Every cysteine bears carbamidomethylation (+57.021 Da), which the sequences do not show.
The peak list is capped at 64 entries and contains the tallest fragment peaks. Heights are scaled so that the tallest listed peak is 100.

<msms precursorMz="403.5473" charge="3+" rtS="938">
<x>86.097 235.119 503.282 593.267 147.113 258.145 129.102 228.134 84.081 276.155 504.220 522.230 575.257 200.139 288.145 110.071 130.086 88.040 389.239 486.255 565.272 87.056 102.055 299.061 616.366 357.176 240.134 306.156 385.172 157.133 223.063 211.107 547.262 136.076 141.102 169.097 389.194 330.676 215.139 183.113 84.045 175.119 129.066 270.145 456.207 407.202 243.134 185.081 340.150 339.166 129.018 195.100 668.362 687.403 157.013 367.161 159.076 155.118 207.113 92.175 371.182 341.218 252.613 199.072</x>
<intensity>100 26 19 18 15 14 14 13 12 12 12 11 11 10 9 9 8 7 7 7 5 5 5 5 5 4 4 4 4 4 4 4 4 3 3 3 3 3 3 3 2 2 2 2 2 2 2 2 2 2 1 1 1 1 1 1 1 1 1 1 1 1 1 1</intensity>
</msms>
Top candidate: HPATDAINLEK, probability 0.99
Calculated mass: 1207.6197 Da
Explained intensity: 88%
Bonds covered: 9 of 10
Protein: Glutathione reductase (gor, B6EP79)
Protein's organism: Aliivibrio salmonicida
Peak annotations: imm L/I 86.097, b2 235.119, y4 503.282, b6 593.267, y1 147.113, y2-H2O 258.145, y1-H2O 129.102, internal-IN 228.134, imm K-NH3 84.081, y2 276.155, b5-H2O 504.220, b5 522.230, b6-H2O 575.257, internal-IN-CO 200.139, b3-H2O 288.145, imm H 110.071, y1-NH3 130.086, imm D 88.040, y3 389.239, y4-NH3 486.255, a6 565.272, imm N 87.056, imm E 102.055, y5 616.366, internal-NLE 357.176, b3 306.156, internal-PATD 385.172, internal-PA-CO 141.102, internal-PA 169.097, b4-H2O 389.194, internal-LE-CO 215.139, imm E-H2O 84.045, internal-PAT 270.145, internal-PATDA 456.207, b4 407.202, internal-LE 243.134, internal-NLE-H2O 339.166, b4-H2O++ 195.100, y6 687.403, internal-INL 341.218, b5-H2O++ 252.613

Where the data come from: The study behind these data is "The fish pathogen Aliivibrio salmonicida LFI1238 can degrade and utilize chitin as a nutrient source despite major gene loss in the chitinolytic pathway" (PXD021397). The sample derives from Aliivibrio salmonicida LFI1238. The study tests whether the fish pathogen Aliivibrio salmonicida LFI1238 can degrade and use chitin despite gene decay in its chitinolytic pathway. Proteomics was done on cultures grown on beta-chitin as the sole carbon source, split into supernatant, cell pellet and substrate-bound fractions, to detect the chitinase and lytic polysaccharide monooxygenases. The sample: strain: LFI1238; medium: minimal medium with 1% beta-chitin as sole carbon source; time: mid-exponential phase. The protease used was trypsin. These are HCD spectra acquired on Q Exactive.